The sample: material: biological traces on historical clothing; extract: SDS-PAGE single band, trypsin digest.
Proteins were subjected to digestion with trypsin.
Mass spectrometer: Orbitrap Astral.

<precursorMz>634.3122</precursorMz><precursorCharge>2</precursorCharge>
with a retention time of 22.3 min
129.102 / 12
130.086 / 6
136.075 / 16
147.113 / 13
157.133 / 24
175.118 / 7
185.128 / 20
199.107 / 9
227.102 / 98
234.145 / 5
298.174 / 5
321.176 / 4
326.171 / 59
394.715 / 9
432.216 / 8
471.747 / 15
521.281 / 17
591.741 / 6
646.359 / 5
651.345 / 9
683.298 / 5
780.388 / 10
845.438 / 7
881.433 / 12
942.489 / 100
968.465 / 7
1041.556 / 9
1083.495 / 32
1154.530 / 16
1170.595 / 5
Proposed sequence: IADSTESELFR
Match confidence: very high, 99%
Could also be: nothing close
PTMs: none
Calculated monoisotopic mass: 1266.6092 Da
Cleavages seen: 7 of 10
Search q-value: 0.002
Residues the ladder does not order: S7-F10
Identified fragments:
157.133,a2
175.118,y1
185.128,b2
432.216,y7-H2O++
651.345,y5
780.388,y6
881.433,y7
968.465,y8
1083.495,y9
1154.530,y10